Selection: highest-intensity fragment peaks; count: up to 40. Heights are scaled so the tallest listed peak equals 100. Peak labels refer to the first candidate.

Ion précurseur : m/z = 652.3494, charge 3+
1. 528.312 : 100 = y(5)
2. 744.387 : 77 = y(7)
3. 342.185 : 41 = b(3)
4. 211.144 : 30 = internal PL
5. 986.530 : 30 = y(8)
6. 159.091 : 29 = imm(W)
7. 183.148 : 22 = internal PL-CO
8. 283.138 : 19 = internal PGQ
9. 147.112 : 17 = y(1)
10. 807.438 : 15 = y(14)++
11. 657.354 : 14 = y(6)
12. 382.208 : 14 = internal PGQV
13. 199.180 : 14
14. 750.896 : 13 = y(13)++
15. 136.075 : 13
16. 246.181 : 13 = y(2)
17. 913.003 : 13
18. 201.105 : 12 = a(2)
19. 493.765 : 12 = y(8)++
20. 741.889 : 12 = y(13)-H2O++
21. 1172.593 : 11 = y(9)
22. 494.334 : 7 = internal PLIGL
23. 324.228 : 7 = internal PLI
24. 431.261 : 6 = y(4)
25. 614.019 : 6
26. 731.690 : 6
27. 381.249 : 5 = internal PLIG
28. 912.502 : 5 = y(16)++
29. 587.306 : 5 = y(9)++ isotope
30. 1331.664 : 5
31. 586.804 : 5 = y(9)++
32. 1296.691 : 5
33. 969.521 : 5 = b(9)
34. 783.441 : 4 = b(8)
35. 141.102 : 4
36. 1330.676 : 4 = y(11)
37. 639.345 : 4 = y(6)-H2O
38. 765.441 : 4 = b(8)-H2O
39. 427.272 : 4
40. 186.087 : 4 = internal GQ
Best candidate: MPLIGLGTWK[GG]SEPGQVK
Probability: 0.99
Mass error: -4.2 ppm
Share of listed intensity explained: 89%
Bonds covered: 12 of 16
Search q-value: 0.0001
Observed mass: 1954.026 Da
Order not fixed by the main ion series: P2-L3, G5-L6, G7-T8, G14-Q15

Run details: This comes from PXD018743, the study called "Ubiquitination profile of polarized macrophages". The biological source of the sample is Mus musculus. Conditions of this sample: material: macrophages; treatment: lipopolysaccharide; extract: K-ε-GG ubiquitin remnant peptide enrichment. Proteins were subjected to digestion with trypsin. The spectra come from Q Exactive, and fragmentation was by HCD.